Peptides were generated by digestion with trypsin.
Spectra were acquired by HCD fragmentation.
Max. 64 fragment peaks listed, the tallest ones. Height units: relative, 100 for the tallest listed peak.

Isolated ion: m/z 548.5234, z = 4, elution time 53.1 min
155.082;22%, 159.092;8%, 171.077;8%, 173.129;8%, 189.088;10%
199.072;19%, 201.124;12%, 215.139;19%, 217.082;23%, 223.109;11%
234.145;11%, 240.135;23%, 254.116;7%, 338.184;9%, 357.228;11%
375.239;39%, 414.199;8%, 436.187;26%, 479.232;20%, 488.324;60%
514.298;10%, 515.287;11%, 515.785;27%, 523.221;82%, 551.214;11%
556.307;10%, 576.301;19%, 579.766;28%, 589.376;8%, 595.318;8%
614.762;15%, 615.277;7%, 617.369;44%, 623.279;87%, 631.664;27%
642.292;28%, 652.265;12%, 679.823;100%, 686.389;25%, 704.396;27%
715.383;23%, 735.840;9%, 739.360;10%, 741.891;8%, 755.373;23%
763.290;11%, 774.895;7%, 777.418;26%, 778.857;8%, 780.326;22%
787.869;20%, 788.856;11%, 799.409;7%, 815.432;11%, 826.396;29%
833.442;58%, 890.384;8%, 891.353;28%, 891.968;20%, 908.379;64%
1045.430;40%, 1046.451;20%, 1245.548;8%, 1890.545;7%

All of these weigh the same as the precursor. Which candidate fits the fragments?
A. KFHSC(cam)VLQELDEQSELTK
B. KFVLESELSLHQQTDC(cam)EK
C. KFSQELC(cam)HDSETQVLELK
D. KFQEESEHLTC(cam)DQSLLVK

Selected: B, KFVLESELSLHQQTDC(cam)EK. Ion matches (b and y): 0 for A, 17 for B, 0 for C and 0 for D.

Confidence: very high, 99%
Peak annotations: 436.187: y3, 551.214: y4, 652.265: y5, 780.326: y6, 908.379: y7, 1045.430: y8, 523.221: y8++, 579.766: y9++, 1245.548: y10, 623.279: y10++, 679.823: y11++, 787.869: y13++, 375.239: b3, 488.324: b4, 617.369: b5, 704.396: b6, 833.442: b7, 763.290: y6-NH3, 890.384: y7-H2O, 891.353: y7-NH3, 614.762: y10-NH3++, 735.840: y12-NH3++, 778.857: y13-H2O++, 357.228: b3-H2O, 686.389: b6-H2O, 815.432: b7-H2O, 589.376: a5, 173.129: int(LS-CO), 189.088: int(ES-CO), 199.072: int(ES-H2O), 201.124: int(LS), 217.082: int(ES), 338.184: int(SLH)